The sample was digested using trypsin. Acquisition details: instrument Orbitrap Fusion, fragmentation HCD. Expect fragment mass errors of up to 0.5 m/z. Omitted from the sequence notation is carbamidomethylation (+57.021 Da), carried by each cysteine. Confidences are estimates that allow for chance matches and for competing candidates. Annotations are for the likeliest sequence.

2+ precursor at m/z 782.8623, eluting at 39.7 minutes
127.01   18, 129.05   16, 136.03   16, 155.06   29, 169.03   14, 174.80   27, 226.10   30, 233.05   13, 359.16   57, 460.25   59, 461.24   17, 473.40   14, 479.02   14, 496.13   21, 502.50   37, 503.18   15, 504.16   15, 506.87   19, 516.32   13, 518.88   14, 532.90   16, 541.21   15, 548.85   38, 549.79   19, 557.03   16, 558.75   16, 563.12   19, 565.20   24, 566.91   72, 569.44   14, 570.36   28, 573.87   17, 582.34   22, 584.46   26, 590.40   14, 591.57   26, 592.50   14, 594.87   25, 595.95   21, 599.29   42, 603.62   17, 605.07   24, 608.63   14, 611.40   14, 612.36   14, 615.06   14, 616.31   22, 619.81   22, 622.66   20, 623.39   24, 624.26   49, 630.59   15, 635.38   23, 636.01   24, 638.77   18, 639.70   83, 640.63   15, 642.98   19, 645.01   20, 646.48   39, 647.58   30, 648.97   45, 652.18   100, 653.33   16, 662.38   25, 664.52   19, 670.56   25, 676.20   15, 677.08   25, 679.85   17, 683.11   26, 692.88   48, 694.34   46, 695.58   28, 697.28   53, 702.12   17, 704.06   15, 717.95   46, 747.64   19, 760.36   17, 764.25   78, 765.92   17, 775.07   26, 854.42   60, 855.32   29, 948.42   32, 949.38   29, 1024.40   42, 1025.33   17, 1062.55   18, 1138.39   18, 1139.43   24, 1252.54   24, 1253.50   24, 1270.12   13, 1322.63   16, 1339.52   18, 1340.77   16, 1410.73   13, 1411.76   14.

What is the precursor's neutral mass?
From (m/z − 1.00728) × 2 we get 1563.710 Da.

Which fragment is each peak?
359.16 (y3+ +PSR) | 460.25 (y4+ +T) | 623.39 (y5+ +Y) | 694.34 (y6+ +A) | 854.42 (y7+ +C) | 1024.40 (y9+ +GL) | 1138.39 (y10+ +N) | 1252.54 (y11+ +N) | 1339.52 (y12+ +S) | 1410.73 (y13+ +A) | 155.06 (b2+ +GP) | 226.10 (b3+ +A) | 541.21 (b6+ +SNN) | 127.01 (a2+) | 136.03 (immonium Y) | 461.24 (y4+ M+1) | 855.32 (y7+ M+1) | 1025.33 (y9+ M+1) | 1253.50 (y11+ M+1) | 1411.76 (y13+ M+1)

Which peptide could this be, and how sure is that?
GPASNNGLCAYTPSR (very strong, 99%)

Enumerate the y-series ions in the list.
y3, y4, y5, y6, y7, y9, y10, y11, y12 and y13.

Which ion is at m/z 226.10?
mz=226.10; ion=b3+; description=the first 3 residues (GPA), charge 1+

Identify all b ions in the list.
b2, b3 and b6.